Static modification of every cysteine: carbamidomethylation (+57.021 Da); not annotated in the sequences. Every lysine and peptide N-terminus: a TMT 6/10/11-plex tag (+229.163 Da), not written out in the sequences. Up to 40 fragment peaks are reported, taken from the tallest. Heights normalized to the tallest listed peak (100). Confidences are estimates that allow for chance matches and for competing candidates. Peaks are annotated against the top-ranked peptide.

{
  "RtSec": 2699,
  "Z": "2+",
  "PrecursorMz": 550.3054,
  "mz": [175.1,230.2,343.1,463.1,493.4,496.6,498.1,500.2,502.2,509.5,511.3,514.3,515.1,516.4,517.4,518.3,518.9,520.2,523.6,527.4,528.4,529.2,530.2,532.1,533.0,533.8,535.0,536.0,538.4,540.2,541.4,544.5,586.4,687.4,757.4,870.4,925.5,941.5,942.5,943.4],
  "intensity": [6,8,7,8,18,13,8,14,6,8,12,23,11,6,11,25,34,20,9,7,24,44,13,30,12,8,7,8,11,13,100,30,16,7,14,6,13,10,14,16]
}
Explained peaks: {"175.1": "y1 +R", "514.3": "y4 +THT", "757.4": "y6 +NE", "343.1": "b1 +I", "586.4": "b3 +NE", "687.4": "b4 +T", "925.5": "b6 +HT", "541.4": "precursor-H2O++"}
Best candidate: INETHTR, probability 0.85
PTMs: only the fixed ones
Elemental formula: C43[13C]4H79N14[15N]O15
Monoisotopic mass: 1098.5985 Da
Share of listed intensity explained: 29%
Bonds covered: 4 of 6
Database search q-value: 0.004
Organism: Rattus norvegicus
Neutral mass: 1098.596 Da
Order not fixed by the main ion series: N2-E3, H5-T6

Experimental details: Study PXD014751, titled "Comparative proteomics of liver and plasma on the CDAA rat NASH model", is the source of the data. Species of origin: Rattus norvegicus. Recorded for this sample: strain: Han Wistar (RjHan:WI); time: 12 weeks on diet; diet: CDAA and CSAA animals mixed in one TMT plex. Cleavage enzyme: trypsin. Mass spectrometer: Orbitrap Fusion Lumos. Fragmentation method: CID. The fragment scans are low resolution (about ±0.5 m/z).